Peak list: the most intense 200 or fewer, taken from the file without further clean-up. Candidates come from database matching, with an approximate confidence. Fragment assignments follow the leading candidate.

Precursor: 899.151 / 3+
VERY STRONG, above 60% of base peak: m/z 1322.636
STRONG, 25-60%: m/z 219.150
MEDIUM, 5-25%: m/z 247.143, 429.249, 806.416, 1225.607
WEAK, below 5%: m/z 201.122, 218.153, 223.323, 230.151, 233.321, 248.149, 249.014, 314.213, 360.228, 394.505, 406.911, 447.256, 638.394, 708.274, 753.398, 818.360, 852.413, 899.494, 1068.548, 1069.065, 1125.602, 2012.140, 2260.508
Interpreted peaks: {"201.122": "internal LS", "219.150": "a2", "230.151": "internal TK", "247.143": "b2", "248.149": "b2 13C", "360.228": "b3", "429.249": "b4-H2O", "447.256": "b4", "852.413": "y7", "1068.548": "y19(2+)", "1322.636": "y11"}
Matches:
1. FVLSLGITLAETKPPFESLEAYNR	90%
Modified residues: none
Elemental formula: C125H195N29O37
Theoretical neutral mass: 2694.4269 Da
Matched intensity: 75%
Bonds covered: 6 of 23
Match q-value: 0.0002
Protein: Glutamate--tRNA ligase (gltX, A0A060HN78)
Protein positions: 408-431
Precursor neutral mass: 2694.431 Da
Residues whose order the peaks leave open: F1-V2, G6-K13, P14-E17, S18-R24

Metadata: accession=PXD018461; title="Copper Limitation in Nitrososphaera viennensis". Species sampled: Nitrososphaera viennensis EN76. The study examines how the soil ammonia-oxidizing archaeon Nitrososphaera viennensis responds to copper limitation induced by the chelator TETA. Transcriptomics compared copper-limited and copper-replete cultures. Proteomics covered only two copper-limited cultures harvested on day 13, with no control proteomes. Sample details: strain: EN76; material: cells; treatment: copper limitation (TETA chelator); time: 13 days; extract: TRIzol protein extract. The digestion used trypsin. Spectra from Q Exactive Plus. The peak lists were processed by MaxQuant, which moves fragments of known charge to their 1+ m/z.